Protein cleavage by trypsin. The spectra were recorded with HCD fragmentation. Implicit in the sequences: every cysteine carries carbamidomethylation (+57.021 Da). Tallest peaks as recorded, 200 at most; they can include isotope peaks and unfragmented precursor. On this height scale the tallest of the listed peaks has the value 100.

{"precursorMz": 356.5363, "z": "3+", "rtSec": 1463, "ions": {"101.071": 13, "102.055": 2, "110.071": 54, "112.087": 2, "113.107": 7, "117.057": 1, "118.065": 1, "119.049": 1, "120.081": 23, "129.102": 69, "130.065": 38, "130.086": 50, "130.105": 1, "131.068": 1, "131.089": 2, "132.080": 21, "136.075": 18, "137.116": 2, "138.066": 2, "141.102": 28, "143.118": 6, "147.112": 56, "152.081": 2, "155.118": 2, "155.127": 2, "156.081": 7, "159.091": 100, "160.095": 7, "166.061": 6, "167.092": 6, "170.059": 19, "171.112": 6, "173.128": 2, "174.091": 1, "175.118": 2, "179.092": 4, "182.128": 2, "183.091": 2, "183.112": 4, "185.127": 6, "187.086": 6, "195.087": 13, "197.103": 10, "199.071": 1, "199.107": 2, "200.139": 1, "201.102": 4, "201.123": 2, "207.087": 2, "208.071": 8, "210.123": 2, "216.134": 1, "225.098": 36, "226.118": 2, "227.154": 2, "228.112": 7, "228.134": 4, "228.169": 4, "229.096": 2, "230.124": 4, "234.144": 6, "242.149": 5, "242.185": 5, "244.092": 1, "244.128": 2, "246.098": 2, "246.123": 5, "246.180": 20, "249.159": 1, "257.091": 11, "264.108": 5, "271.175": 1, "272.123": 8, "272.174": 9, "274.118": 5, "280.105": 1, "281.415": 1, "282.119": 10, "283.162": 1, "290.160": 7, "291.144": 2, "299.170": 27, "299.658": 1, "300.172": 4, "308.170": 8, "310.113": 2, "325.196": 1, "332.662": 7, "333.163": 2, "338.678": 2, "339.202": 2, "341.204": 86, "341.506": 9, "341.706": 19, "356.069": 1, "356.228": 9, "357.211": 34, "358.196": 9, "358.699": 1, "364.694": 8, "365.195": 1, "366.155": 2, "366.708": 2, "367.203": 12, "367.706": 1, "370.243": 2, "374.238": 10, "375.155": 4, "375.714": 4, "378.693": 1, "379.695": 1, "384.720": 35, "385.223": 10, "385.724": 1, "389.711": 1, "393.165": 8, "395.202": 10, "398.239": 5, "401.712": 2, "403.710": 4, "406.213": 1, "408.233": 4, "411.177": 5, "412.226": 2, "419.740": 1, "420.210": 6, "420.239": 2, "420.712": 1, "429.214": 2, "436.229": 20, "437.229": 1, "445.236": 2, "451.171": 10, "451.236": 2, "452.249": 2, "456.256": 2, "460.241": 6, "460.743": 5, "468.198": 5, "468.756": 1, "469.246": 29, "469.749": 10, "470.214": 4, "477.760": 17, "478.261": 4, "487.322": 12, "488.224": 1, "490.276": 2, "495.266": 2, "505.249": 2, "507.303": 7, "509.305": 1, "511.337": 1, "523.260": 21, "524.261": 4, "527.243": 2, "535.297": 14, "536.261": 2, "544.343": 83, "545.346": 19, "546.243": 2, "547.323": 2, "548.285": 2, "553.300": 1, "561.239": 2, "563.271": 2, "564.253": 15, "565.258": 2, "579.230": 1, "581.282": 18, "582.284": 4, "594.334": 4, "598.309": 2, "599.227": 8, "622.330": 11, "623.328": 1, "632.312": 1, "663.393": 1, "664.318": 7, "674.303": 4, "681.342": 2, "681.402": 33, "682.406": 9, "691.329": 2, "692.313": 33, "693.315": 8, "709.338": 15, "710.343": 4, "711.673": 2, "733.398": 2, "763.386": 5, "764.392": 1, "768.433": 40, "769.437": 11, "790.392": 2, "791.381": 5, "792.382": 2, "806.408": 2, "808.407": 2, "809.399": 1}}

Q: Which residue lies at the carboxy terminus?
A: Lysine, written K.

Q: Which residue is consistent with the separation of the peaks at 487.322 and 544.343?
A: The interval measures 57.021 and matches glycine (G), residue mass 57.021.

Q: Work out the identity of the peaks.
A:
147.112 y1
246.180 y2
374.238 y3
487.322 y4
544.343 y5
681.402 y6
341.204 y6++
768.433 y7
384.720 y7++
477.760 y8++
581.282 b5
291.144 b5++
129.102 y1-H2O
130.086 y1-NH3
228.169 y2-H2O
356.228 y3-H2O
375.714 y7-H2O++
468.756 y8-H2O++
469.246 y8-NH3++
563.271 b5-H2O
338.678 b6-H2O++
452.249 b8-H2O++
272.174 a2
143.118 int. GL-CO
167.092 int. HG-CO
171.112 int. GL
195.087 int. HG
197.103 int. SH-CO
200.139 int. QV-CO
207.087 int. SH-H2O
225.098 int. SH
228.134 int. QV
242.149 int. LQ
246.123 int. WS-CO
264.108 int. SHG-H2O
274.118 int. WS
282.119 int. SHG
299.170 int. GLQ
308.170 int. HGL
393.165 int. WSH-H2O
395.202 int. SHGL
398.239 int. GLQV
411.177 int. WSH
436.229 int. HGLQ
468.198 int. WSHG
101.071 immonium Q
110.071 immonium H
159.091 immonium W
130.105 y1-H2O isotope
131.089 y1-NH3 isotope
160.095 immonium W isotope
300.172 int. GLQ isotope
341.706 y6++ isotope
385.223 y7++ isotope
385.724 y7++ 2nd isotope
437.229 int. HGLQ isotope
469.749 y8-NH3++ isotope
478.261 y8++ isotope
545.346 y5 isotope
582.284 b5 isotope
682.406 y6 isotope
769.437 y7 isotope

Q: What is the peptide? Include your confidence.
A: IWSHGLQVK
Est. probability: 0.99